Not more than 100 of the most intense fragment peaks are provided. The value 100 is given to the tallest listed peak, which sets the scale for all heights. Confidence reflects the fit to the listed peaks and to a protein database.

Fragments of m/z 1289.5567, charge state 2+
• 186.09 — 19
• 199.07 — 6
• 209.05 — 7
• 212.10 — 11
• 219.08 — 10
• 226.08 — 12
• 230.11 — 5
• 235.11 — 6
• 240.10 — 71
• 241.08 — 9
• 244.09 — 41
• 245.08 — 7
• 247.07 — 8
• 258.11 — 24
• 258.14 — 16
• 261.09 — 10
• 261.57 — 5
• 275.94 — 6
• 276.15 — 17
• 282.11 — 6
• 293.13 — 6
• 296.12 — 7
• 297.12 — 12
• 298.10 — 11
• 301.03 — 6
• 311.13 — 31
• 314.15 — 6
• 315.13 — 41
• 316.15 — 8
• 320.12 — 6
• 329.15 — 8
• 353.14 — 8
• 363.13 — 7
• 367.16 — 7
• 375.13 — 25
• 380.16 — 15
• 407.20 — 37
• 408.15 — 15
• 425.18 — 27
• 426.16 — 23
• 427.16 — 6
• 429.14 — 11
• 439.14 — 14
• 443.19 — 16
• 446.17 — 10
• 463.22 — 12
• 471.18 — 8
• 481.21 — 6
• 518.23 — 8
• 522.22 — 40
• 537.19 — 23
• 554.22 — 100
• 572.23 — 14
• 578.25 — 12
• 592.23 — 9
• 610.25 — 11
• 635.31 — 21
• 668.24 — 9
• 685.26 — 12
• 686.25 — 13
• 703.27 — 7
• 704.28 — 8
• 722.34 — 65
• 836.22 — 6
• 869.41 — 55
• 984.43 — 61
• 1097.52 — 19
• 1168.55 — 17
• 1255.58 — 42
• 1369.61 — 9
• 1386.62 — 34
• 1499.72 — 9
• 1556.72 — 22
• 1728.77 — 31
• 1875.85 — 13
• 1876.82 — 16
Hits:
1) EQANEMFGDGIMSAIDFSLDMEK - very strong, 99%
Modifications: none
Elemental formula: C109H168N26O40S3
Mass error: -3.3 ppm
Intensity explained: 80%
From protein: Cyanate hydratase (cynS, A0A0K2GAS4)
Order not shown by the fragments: E1-Q2, G8-D9, E22-K23
Fragment annotation:
y2	276.15
y3	407.20
y4	522.22
y5	635.31
y6	722.34
y7	869.41
y8	984.43
y9	1097.52
y10	1168.55
y11	1255.58
y12	1386.62
y13	1499.72
y14	1556.72
y16	1728.77
y17	1875.85
b2	258.11
b3	329.15
b4	443.19
b5	572.23
b6	703.27
y2-H2O	258.14
y12-NH3	1369.61
b2-H2O	240.10
b2-NH3	241.08
b3-H2O	311.13
b4-H2O	425.18
b4-NH3	426.16
b5-H2O	554.22
b6-H2O	685.26
b6-NH3	686.25
a2	230.11
internal AN	186.09
internal MS	219.08
internal NE-H2O	226.08
internal FS	235.11
internal NE	244.09
internal DM	247.07
internal EM	261.09
internal ANE-H2O	297.12
internal QAN	314.15
internal ANE	315.13
internal SLD	316.15
internal FGD	320.12
internal NEM	375.13
internal ANEM	446.17
internal IDFS	463.22

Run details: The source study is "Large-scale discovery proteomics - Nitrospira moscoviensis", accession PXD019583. Sample origin: Nitrospira moscoviensis. Experimental condition: run type: fraction series; strain: M-1; genome: NZ_CP011801.1; material: cells; medium: NOB mineral salts medium with nitrite; setting: membrane bioreactor, steady state; extract: soluble protein fraction, high pH reversed-phase fractionated; fraction: high pH fraction 6. Digested with trypsin. These spectra were measured on Q Exactive.